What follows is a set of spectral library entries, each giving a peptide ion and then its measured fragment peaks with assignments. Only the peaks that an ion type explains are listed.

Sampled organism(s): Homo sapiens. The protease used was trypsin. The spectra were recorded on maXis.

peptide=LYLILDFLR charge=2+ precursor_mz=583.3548
mz:175.1211 ab:350 "y1"; mz:227.1765 ab:258 "int LI"; mz:249.1616 ab:999 "a2"; mz:277.1591 ab:798 "b2"; mz:390.2358 ab:188 "b3"
mz:435.2687 ab:692 "y3"; mz:663.3785 ab:354 "y5"; mz:776.4655 ab:296 "y6"
Estimated confidence: 0.99

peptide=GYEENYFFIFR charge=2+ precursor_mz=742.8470
mz:175.1180 ab:214 "y1"; mz:193.0992 ab:999 "a2"; mz:221.0945 ab:599 "b2"; mz:259.0940 ab:268 "int EE"; mz:311.1381 ab:240 "int YF"
mz:322.1868 ab:428 "y2"; mz:350.1368 ab:242 "b3"; mz:373.1378 ab:186 "int EEN"; mz:435.2683 ab:282 "y3"; mz:582.3400 ab:358 "y4"
mz:729.4076 ab:518 "y5"; mz:1006.5035 ab:288 "y7"
Estimated confidence: 0.99